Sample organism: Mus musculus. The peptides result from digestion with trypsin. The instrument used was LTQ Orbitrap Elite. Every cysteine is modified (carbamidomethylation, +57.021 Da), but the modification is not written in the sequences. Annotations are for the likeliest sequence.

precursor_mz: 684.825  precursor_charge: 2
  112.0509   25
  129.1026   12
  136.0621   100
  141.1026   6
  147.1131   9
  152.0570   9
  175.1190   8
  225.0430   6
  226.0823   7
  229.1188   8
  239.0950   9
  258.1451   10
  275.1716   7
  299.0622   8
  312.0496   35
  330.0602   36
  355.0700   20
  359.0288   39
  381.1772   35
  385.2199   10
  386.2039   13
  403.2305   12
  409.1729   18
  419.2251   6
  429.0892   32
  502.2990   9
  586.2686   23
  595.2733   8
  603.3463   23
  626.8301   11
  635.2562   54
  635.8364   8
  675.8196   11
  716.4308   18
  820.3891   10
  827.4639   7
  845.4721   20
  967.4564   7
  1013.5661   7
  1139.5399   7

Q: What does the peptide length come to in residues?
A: The peptide has 11 residues.

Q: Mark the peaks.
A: 147.1131 y1; 275.1716 y2; 403.2305 y3; 502.2990 y4; 603.3463 y5; 716.4308 y6; 845.4721 y7; 129.1026 y1-H2O; 258.1451 y2-NH3; 385.2199 y3-H2O; 386.2039 y3-NH3; 827.4639 y7-H2O; 1013.5661 y9-H3PO4; 635.8364 precursor-H3PO4++; 675.8196 precursor-H2O++

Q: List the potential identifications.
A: QES[Phospho]VELTVQQK, probability 99%